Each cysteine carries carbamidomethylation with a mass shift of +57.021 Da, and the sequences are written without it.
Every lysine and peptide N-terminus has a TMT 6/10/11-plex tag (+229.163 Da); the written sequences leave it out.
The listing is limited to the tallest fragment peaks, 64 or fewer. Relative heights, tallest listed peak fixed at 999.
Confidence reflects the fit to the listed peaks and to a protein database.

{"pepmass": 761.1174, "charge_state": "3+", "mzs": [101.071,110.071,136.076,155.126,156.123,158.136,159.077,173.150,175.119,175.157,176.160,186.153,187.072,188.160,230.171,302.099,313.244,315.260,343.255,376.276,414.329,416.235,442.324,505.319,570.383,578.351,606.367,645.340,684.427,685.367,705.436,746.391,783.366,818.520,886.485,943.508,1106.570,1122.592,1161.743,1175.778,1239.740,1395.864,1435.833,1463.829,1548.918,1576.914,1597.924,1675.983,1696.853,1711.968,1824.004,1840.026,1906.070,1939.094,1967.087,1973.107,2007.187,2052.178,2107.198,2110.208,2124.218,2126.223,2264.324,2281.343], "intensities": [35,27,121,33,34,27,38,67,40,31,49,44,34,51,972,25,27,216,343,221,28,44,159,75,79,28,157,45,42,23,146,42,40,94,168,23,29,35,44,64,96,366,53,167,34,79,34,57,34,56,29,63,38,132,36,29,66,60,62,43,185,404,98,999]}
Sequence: IVQNSN[Deamidated]GYKIVTEK (0.99)
Matched intensity: 72%
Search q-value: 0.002
Protein match: UDP-glucose 6-dehydrogenase (UGDH, O60701)
Protein's organism: Homo sapiens
Observed mass: 2280.330 Da
Matched peaks:
101.071	imm(Q)
136.076	imm(Y)
230.171	cleaved tag
315.260	a1
343.255	b1
376.276	y1
414.329	a2
442.324	b2
505.319	y2
570.383	b3
578.351	internal GYK
606.367	y3
684.427	b4
705.436	y4
818.520	y5
886.485	b6
943.508	b7
1106.570	b8
1175.778	y6
1395.864	y8
1435.833	a9
1463.829	b9
1548.918	a10
1576.914	b10
1597.924	y10
1675.983	b11
1711.968	y11
1840.026	y12
1906.070	b13
1939.094	y13
2281.343	p

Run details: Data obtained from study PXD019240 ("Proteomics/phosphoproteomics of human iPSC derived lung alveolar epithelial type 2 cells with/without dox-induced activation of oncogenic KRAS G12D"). The sample derives from Homo sapiens. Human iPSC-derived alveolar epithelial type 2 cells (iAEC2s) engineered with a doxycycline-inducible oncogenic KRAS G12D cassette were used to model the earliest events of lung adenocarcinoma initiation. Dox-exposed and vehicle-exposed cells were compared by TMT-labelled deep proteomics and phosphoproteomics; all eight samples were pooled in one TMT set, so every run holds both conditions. The sample: strain: iPSC line with NKX2-1 GFP and SFTPC tdTomato reporters; material: iPSC-derived alveolar epithelial type 2 cells; genotype: doxycycline-inducible KRAS G12D in AAVS1; extract: whole proteome; tmt mix: doxycycline vs vehicle. Cleavage enzyme: trypsin. MS used: Q Exactive HF-X. The software merged each recognised isotope cluster into one peak at charge 1.